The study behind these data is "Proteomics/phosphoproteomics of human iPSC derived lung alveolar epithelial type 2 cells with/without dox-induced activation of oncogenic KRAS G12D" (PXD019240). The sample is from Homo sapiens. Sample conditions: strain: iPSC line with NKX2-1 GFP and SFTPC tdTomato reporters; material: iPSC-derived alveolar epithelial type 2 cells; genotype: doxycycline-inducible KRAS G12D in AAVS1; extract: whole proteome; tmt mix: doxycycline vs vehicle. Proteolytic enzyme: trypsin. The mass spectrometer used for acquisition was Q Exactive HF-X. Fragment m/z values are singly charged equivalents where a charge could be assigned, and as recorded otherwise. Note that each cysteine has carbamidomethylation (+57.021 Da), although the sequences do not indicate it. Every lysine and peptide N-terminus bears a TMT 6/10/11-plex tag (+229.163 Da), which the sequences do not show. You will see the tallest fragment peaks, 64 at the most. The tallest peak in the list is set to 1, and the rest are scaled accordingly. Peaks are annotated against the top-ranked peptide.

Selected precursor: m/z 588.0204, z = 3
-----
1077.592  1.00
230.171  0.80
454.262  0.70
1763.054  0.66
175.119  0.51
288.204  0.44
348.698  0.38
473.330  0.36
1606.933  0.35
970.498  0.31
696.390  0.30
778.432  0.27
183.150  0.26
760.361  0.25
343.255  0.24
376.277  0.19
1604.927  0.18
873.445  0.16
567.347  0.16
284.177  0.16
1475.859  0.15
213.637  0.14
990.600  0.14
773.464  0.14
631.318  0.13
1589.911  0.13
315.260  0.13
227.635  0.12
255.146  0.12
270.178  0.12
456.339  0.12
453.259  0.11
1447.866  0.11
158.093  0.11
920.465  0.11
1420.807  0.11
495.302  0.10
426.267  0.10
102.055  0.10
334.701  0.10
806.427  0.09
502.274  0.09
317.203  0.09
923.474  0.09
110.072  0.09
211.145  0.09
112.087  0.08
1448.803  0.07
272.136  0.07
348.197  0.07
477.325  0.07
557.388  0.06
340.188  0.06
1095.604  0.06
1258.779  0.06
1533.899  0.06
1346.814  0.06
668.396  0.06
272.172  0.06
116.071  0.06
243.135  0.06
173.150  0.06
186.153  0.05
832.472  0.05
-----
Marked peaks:
| m/z | ion |
|---|---|
| 175.12 | y1 +R |
| 288.20 | y2 +I |
| 495.30 | y6++ |
| 343.26 | b1 +L |
| 456.34 | b2 +L |
| 557.39 | b3 +T |
| 773.46 | b5 +TD |
| 1258.78 | b7 +QK |
| 158.09 | y1-NH3 |
| 315.26 | a1 |
| 102.06 | immonium E |
| 112.09 | immonium R-NH3 |
| 230.17 | whole tag |
Top hit: LLTTDQKSEIR
ID confidence: confident
Other contenders: nothing close
PTMs: only the fixed ones
Theoretical neutral mass: 1761.0402 Da
Mass error: -0.5 ppm
Cleavages seen: 7 of 10
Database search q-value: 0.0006
Residues whose order the peaks leave open: T4-D5, Q6-K7, S8-E9